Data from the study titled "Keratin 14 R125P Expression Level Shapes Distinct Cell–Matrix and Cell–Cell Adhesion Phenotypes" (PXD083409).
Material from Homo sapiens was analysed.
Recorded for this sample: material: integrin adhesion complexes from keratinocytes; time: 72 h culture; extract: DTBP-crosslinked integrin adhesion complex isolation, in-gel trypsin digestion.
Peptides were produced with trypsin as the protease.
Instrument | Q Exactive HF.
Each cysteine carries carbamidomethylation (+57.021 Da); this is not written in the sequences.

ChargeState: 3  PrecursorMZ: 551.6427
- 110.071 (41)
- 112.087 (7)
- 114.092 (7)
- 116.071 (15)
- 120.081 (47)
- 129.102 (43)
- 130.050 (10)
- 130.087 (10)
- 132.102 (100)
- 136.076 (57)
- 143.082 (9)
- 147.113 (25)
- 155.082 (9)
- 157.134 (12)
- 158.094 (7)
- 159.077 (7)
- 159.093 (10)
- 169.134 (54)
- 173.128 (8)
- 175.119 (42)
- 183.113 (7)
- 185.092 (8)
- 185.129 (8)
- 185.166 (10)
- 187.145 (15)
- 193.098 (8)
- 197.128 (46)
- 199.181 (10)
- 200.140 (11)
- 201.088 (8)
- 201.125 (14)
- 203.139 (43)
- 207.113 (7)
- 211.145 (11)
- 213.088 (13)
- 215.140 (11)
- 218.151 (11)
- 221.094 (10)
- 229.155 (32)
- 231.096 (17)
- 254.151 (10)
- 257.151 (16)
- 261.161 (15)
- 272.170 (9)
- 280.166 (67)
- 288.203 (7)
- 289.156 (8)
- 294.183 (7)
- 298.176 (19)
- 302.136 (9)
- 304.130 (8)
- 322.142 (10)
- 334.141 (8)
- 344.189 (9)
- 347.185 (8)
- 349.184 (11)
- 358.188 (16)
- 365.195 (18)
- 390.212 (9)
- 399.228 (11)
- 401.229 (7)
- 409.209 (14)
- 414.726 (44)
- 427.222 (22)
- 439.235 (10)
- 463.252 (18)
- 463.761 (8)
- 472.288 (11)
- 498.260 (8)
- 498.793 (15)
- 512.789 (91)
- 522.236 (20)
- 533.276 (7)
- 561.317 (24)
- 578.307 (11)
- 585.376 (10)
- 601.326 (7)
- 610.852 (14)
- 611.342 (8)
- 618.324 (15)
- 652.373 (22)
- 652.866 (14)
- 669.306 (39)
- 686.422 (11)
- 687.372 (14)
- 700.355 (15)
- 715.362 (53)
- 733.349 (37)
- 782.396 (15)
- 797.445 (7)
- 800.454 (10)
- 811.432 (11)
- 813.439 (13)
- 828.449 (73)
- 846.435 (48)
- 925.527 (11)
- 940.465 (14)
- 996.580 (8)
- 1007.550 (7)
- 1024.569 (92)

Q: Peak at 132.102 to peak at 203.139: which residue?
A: It works out to 71.037, which fits alanine (A) (residue mass 71.037).

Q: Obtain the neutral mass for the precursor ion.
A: 1651.906 Da. Working: subtract the proton mass 1.00728 from the m/z, then multiply by 3.

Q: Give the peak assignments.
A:
132.10,y1
1024.57,b9
512.79,b9²⁺
828.45,b7
280.17,int PVT-H2O
715.36,b6
414.73,b7²⁺
203.14,y2
110.07,imm(H)
561.32,b10²⁺
427.22,int PVTE
652.37,b12-H2O²⁺
298.18,int PVT
365.20,b3
463.25,b8²⁺
358.19,b6²⁺
610.85,b11²⁺
652.87,b12-NH3²⁺
687.37,a6
578.31,b5
200.14,a2
349.18,b6-H2O²⁺
811.43,b7-NH3
800.45,a7
302.14,int TEA
498.26,int PVTEA
347.19,b3-H2O
185.13,y2-H2O
611.34,y6-H2O
996.58,a9
114.09,y1-H2O
294.18,int PVP
1007.55,b9-NH3

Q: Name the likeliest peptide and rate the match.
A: NIHVNHIPVPVTEAL
Match probability: 0.99

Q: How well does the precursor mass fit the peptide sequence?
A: Theoretical m/z = 551.6421, thus error = +1.0 ppm.